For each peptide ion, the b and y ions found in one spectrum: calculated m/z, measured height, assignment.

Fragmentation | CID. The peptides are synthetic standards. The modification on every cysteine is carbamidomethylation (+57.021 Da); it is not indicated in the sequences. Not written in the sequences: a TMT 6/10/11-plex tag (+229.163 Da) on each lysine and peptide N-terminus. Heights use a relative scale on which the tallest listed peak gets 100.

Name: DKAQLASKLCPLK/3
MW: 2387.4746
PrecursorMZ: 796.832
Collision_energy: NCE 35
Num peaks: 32
345.1971 29 b(1)
376.2757 63 y(1)
430.2673 11 y(5)^2+
451.2790 11 b(4)^2+
489.3598 11 y(2)
507.8210 8 b(5)^2+
543.3396 8 b(6)^2+
586.4125 100 y(3)
608.8962 13 y(6)^2+
652.4122 32 y(7)^2+
687.9308 18 y(8)^2+
702.4550 13 b(2)
744.4728 63 y(9)^2+
746.4432 71 y(4)
765.4846 97 b(8)^2+
773.4922 16 b(3)
808.5021 29 y(10)^2+
822.0266 68 b(9)^2+
844.0207 13 y(11)^2+
859.5273 29 y(5)
901.5507 61 b(4)
950.5683 5 b(11)^2+
1007.1104 39 b(12)^2+
1014.6348 18 b(5)
1022.6496 50 y(12)^2+
1085.6719 21 b(6)
1172.7040 8 b(7)
1216.7852 16 y(6)
1303.8173 8 y(7)
1374.8544 5 y(8)
1487.9384 5 y(9)
1529.9618 3 b(8)

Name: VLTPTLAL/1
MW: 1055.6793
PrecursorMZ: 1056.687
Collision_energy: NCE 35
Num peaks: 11
329.2386 10 b(1)
417.2708 4 y(4)
442.3227 25 b(2)
514.3235 15 y(5)
543.3704 92 b(3)
615.3712 8 y(6)
640.4232 4 b(4)
728.4553 6 y(7)
741.4708 19 b(5)
854.5549 55 b(6)
925.5920 100 b(7)

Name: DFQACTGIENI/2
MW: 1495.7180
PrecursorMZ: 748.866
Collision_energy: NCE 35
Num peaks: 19
246.1448 12 y(2)
345.1971 26 b(1)
375.1874 21 y(3)
488.2715 7 y(4)
492.2656 8 b(2)
545.2930 16 y(5)
620.3242 42 b(3)
646.3406 32 y(6)
691.3613 96 b(4)
806.3713 21 y(7)
851.3919 67 b(5)
877.4084 20 y(8)
952.4396 49 b(6)
1005.4670 6 y(9)
1009.4611 47 b(7)
1122.5452 100 b(8)
1152.5354 9 y(10)
1251.5876 50 b(9)
1365.6306 2 b(10)

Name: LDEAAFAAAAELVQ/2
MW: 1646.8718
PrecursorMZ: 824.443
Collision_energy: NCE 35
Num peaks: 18
343.2543 14 b(1)
359.2289 14 y(3)
488.2715 29 y(4)
559.3086 29 y(5)
587.3238 14 b(3)
630.3457 43 y(6)
658.3609 29 b(4)
729.3980 57 b(5)
772.4199 57 y(8)
876.4664 57 b(6)
919.4883 29 y(9)
947.5035 57 b(7)
1018.5406 100 b(8)
1089.5778 100 b(9)
1160.6149 57 b(10)
1289.6575 57 b(11)
1402.7416 71 b(12)
1501.8099 43 b(13)

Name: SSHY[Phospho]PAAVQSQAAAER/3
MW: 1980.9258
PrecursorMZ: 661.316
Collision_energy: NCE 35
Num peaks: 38
271.1502 5 b(3)^2+
304.1616 3 y(2)
317.2022 1 b(1)
375.1987 8 y(3)
392.6651 38 b(4)^2+
404.2343 3 b(2)
430.7147 2 y(8)^2+
441.1914 11 b(5)^2+
446.2358 14 y(4)
476.7100 86 b(6)^2+
480.2489 4 y(9)^2+
512.2286 100 b(7)^2+
515.7675 1 y(10)^2+
517.2729 20 y(5)
541.2932 25 b(3)
561.7628 49 b(8)^2+
599.8124 43 y(12)^2+
625.7921 27 b(9)^2+
645.3315 18 y(6)
669.3080 2 b(10)^2+
721.3272 9 y(13)^2+
732.3635 57 y(7)
733.3373 32 b(11)^2+
768.8559 18 b(12)^2+
784.3228 42 b(4)
789.8567 1 y(14)^2+
804.3745 13 b(13)^2+
839.8930 7 b(14)^2+
860.4221 59 y(8)
904.4143 13 b(15)^2+
952.4127 4 b(6)
959.4905 31 y(9)
1023.4498 11 b(7)
1030.5276 18 y(10)
1101.5647 2 y(11)
1122.5182 9 b(8)
1198.6174 7 y(12)
1250.5768 1 b(9)

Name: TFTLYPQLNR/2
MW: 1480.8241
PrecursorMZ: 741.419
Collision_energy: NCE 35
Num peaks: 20
289.1619 3 y(2)
331.2179 15 b(1)
395.7140 3 y(6)^2+
402.2459 4 y(3)
452.2560 3 y(7)^2+
478.2863 14 b(2)
530.3045 2 y(4)
576.3140 6 y(9)^2+
579.3340 29 b(3)
627.3573 63 y(5)
692.4180 60 b(4)
790.4206 41 y(6)
855.4814 100 b(5)
903.5047 44 y(7)
952.5341 5 b(6)
1004.5524 33 y(8)
1080.5928 13 b(7)
1151.6207 42 y(9)
1193.6768 10 b(8)
1307.7197 16 b(9)

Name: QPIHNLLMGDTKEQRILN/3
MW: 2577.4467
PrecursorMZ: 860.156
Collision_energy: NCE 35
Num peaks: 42
353.2159 7 b(4)^2+
358.2288 31 b(1)
359.2289 7 y(3)
410.2374 23 b(5)^2+
455.2816 3 b(2)
466.7794 23 b(6)^2+
515.3300 5 y(4)
523.3214 10 b(7)^2+
565.3481 3 y(7)^2+
568.3656 16 b(3)
588.8417 8 b(8)^2+
615.8720 51 y(8)^2+
617.3524 8 b(9)^2+
643.3886 16 y(5)
673.3855 5 y(9)^2+
674.8658 7 b(10)^2+
701.8962 5 y(10)^2+
705.4245 10 b(4)
725.3897 5 b(11)^2+
767.4164 11 y(11)^2+
772.4312 18 y(6)
819.4675 20 b(5)
823.9585 11 y(12)^2+
880.5005 5 y(13)^2+
904.0187 10 b(12)^2+
932.5515 8 b(6)
937.5220 5 y(14)^2+
968.5400 62 b(13)^2+
1006.0515 13 y(15)^2+
1032.5692 13 b(14)^2+
1045.6356 15 b(7)
1062.5935 2 y(16)^2+
1111.1199 100 y(17)^2+
1129.6891 3 y(7)
1167.1619 20 b(16)^2+
1176.6760 7 b(8)
1230.7367 8 y(8)
1233.6975 3 b(9)
1348.7245 43 b(10)
1402.7852 5 y(10)
1533.8257 3 y(11)
1646.9097 2 y(12)

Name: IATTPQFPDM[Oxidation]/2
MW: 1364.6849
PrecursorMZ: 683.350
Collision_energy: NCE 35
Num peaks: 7
378.1329 68 y(3)
525.2014 16 y(4)
616.3867 26 b(4)
653.2599 5 y(5)
750.3127 21 y(6)
841.4981 21 b(6)
988.5665 100 b(7)